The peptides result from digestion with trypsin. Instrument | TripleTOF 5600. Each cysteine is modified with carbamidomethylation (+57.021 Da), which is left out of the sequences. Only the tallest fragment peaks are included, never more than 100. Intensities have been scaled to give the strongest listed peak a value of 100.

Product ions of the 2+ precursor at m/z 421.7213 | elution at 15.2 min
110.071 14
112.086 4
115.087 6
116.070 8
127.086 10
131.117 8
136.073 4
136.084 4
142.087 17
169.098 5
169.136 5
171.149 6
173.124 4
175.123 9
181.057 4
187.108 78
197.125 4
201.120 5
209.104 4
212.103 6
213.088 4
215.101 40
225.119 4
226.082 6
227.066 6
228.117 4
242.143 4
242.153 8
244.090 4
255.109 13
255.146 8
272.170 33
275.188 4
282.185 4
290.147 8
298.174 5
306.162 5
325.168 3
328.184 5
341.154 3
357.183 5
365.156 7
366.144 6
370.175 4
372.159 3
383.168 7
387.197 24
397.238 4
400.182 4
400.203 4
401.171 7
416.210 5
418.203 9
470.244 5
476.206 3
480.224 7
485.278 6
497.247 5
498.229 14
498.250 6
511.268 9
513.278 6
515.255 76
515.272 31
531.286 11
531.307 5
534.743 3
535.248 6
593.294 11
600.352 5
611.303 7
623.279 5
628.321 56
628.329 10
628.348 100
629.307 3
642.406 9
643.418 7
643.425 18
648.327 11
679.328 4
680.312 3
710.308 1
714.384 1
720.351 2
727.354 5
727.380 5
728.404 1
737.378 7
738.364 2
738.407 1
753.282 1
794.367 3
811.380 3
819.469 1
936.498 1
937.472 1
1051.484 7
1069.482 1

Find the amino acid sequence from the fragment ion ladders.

The precursor is at m/z 421.7213, its charge is 2+, and its neutral mass is 841.428 Da.

y ions, from the C-terminus, starting at water plus a proton (19.018):
y1 116.070: +97.052 = P
y2 272.170: +156.100 = R
y3 387.197: +115.027 = D
y4 515.255: +128.058 = Q
y5 628.348: +113.093 = L/I
The last y ion falls 214.09 short of MH+, which corresponds to a mass that would fit D + V

b series read N-terminus first; origin at a proton (1.007):
b2 215.101: +214.094 = a mass that would fit D + V
b3 328.184: +113.083 = L/I
b? 727.380: +399.196 = residues left unassigned
MH+ less water exceeds the last b ion by 97.04, corresponding to P

These singly charged ions give only part of the sequence: {214.094}LQDRP. Read L as L or I.

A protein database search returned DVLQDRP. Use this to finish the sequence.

214.094 Da is DV, whose residues add up to 214.095.
The whole peptide comes to 841.429 Da, against 841.428 measured.

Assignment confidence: 99%
Annotation: y5+ 628.348; a2+ 187.108; y4+ 515.255; b2+ 215.101; y2+ 272.170; y3+ 387.197; y4-NH3+ 498.229; y2-NH3+ 255.146; y1+ 116.070; y5-NH3+ 611.303; int. LQDR 513.278; y4-H2O+ 497.247; y5-NH3++ 306.162; b6+ 727.380; b3+ 328.184; int. QD 244.090; imm R-NH3 112.086; y3-NH3+ 370.175